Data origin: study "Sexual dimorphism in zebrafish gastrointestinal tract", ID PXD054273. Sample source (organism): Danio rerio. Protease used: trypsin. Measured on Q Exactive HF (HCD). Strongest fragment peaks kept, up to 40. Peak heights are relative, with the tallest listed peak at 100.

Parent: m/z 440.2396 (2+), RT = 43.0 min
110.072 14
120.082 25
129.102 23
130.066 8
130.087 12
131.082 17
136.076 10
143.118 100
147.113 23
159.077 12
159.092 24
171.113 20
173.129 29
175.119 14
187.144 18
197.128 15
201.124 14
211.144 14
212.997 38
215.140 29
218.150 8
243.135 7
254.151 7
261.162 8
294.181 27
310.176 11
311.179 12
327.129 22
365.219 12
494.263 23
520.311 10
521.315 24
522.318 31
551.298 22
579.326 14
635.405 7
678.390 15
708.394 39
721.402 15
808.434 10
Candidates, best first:
#1 ASGIWFAK (high)
PTMs: none
Calculated mass: 878.4650 Da
Explained intensity: 28%
Bonds covered: 6 of 7
Precursor neutral mass: 878.465 Da
Termini: one end was not made by the enzyme
Peaks accounted for:
imm. F 120.082
y1-H2O 129.102
y1-NH3 130.087
a2 131.082
y1 147.113
b2 159.077
imm. W 159.092
y2-NH3 201.124
y2 218.150
y3 365.219
y4 551.298
y6 721.402
y7 808.434